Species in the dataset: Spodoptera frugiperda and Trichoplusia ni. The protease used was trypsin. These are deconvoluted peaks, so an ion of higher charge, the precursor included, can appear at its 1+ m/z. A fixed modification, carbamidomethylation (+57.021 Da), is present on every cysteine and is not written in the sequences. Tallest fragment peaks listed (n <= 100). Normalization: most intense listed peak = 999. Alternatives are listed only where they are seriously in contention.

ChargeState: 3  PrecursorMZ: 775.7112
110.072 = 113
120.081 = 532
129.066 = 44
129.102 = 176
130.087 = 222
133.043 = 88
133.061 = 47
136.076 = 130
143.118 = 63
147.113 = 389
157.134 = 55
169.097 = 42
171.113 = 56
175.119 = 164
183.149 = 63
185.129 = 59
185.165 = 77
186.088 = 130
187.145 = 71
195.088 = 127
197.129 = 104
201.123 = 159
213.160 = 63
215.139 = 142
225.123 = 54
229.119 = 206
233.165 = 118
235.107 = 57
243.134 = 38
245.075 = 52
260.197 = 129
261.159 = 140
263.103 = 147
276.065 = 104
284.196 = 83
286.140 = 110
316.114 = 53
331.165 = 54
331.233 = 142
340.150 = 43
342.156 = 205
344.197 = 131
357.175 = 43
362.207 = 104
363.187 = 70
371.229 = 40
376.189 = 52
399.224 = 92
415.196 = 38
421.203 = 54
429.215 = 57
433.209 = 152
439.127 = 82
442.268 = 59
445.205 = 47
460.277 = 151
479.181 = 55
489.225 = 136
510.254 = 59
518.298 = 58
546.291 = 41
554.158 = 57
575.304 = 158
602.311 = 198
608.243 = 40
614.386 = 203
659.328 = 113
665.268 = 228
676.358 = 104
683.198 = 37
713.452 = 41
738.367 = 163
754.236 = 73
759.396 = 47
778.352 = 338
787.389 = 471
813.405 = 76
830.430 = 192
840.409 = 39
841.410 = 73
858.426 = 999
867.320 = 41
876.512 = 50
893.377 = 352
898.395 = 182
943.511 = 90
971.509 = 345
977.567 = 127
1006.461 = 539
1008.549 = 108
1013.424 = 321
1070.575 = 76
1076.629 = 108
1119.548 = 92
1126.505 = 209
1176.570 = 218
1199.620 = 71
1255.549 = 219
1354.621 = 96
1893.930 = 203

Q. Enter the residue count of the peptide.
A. 20 residues long.

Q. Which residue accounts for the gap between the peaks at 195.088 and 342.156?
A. The match is phenylalanine (F): gap 147.068, residue mass 147.068.

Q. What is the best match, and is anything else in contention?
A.
#1 GHFFLGQALVELDCYDEAIK [secure]

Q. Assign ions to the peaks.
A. 147.113 y1, 260.197 y2, 331.233 y3, 460.277 y4, 575.304 y5, 738.367 y6, 898.395 y7, 1013.424 y8, 1126.505 y9, 1255.549 y10, 1354.621 y11, 195.088 b2, 342.156 b3, 489.225 b4, 602.311 b5, 659.328 b6, 787.389 b7, 858.426 b8, 971.509 b9, 1070.575 b10, 1199.620 b11, 129.102 y1-H2O, 130.087 y1-NH3, 442.268 y4-H2O, 840.409 b8-H2O, 421.203 b8-NH3++, 759.396 a7, 830.430 a8, 943.511 a9, 143.118 int(LG-CO), 157.134 int(AL-CO), 171.113 int(LG), 185.129 int(AL), 185.165 int(LV-CO), 186.088 int(GQ), 201.123 int(VE-CO), 213.160 int(LV), 215.139 int(EL-CO), 225.123 int(EL-H2O), 229.119 int(VE), 233.165 int(FL-CO), 243.134 int(EL), 245.075 int(DE), 261.159 int(FL), 276.065 int(DC), 284.196 int(ALV), 316.114 int(DEA), 439.127 int(DCY), 479.181 int(YDEA), 554.158 int(DCYD), 110.072 H immonium, 120.081 F immonium, 133.043 C(cam) immonium, 136.076 Y immonium

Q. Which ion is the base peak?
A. mz=858.426; ion=b8; description=the first 8 residues (GHFFLGQA), charge 1+